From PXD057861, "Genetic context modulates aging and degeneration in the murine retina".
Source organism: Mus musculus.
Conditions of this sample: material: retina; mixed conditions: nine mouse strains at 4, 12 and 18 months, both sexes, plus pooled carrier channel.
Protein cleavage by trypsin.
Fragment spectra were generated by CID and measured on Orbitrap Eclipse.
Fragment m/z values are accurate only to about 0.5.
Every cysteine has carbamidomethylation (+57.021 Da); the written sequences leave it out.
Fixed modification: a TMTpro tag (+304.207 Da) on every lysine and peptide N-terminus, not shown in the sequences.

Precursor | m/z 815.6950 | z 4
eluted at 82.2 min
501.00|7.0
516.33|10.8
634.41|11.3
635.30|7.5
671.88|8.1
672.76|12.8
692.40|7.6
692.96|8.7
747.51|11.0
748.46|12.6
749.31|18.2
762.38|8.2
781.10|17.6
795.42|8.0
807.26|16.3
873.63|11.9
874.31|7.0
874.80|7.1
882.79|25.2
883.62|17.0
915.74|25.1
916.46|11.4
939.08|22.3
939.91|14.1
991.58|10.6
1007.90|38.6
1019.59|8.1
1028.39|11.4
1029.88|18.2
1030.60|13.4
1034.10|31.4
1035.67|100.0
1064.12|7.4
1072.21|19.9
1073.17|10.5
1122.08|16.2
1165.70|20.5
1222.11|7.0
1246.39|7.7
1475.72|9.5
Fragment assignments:
y14 2+: 1007.90
b16 2+: 1034.10
y12 2+: 882.79
b19 3+: 915.74
y13 2+: 939.08
y15 2+: 1072.21
b11 2+: 749.31
y16 2+: 1122.08
y12-H2O 2+: 873.63
b3: 634.41
b4: 747.51
y4: 516.33
b10 2+: 692.40
y12-NH3 2+: 874.31
y18 2+: 1222.11
Call: VTELALSVEHLQNQNSEKDQVNR (0.99)
Molecular formula: C126[13C]14H233N37[15N]4O47
Theoretical neutral mass: 3258.7454 Da
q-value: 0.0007
From protein: Rootletin (Crocc, Q8CJ40)
Precursor neutral mass: 3258.751 Da